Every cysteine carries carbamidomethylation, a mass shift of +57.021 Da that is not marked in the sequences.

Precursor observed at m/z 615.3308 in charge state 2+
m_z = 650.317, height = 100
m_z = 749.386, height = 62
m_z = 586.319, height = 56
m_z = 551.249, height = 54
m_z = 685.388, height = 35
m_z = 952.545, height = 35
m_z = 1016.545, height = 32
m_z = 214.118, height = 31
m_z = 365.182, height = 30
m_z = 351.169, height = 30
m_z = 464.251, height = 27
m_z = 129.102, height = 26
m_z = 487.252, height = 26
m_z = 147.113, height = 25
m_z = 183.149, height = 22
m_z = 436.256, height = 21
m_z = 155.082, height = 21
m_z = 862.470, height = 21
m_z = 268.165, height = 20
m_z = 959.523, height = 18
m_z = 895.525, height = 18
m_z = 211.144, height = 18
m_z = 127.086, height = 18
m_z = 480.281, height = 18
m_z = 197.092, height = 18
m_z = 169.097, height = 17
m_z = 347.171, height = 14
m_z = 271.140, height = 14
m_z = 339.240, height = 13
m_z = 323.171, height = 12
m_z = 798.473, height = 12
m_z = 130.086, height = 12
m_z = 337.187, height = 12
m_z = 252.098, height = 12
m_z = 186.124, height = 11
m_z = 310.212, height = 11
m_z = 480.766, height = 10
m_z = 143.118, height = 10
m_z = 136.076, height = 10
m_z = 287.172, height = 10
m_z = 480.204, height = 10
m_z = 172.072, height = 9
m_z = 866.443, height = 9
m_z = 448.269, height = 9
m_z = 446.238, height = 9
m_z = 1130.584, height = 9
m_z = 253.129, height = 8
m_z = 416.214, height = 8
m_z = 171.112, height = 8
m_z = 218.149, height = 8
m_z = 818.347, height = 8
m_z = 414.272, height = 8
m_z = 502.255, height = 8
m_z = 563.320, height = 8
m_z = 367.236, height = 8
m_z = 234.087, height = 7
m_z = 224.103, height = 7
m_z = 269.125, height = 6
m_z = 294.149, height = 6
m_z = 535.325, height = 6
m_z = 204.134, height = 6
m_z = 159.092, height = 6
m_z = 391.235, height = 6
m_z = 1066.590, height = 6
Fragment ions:
650.317  y6+
749.386  y7+
586.319  y6-CH4SO+
551.249  y5+
685.388  y7-CH4SO+
952.545  y10-CH4SO+
1016.545  y10+
214.118  b2+
351.169  y3+
464.251  b5-NH3+
129.102  y1-H2O+
487.252  y5-CH4SO+
147.113  y1+
183.149  internal PL-CO
155.082  internal GP
862.470  y8+
268.165  internal GPL
959.523  y9+
895.525  y9-CH4SO+
211.144  internal PL
127.086  internal GP-CO
197.092  b2-NH3+
271.140  b3+
798.473  y8-CH4SO+
130.086  y1-NH3+
186.124  a2+
310.212  internal PLV
143.118  internal VA-CO
287.172  y3-CH4SO+
172.072  internal NG
1130.584  y11+
253.129  b3-H2O+
416.214  y4-CH4SO+
171.112  internal VA
563.320  b6-NH3+
367.236  internal GPLV
269.125  internal NGP
294.149  y2+
1066.590  y11-CH4SO+
Possible sequences:
  VNGPLVVAEGM[Oxidation]K - near certain, 99%
Modified residues: oxidation on M11
Calculated monoisotopic mass: 1228.6486 Da
Precursor error: -1.2 ppm
Bonds covered: 10 of 11
Measured neutral mass: 1228.647 Da
Residues whose order the peaks leave open: A8-E9

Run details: Recorded for this sample: organism: Metallosphaera javensis and Candidatus Micrarchaeota ARM-1; material: whole cells; treatment: co-culture with symbiont ARM-1. Enzyme used for proteolysis: trypsin. Setup: Orbitrap Exploris 480, HCD.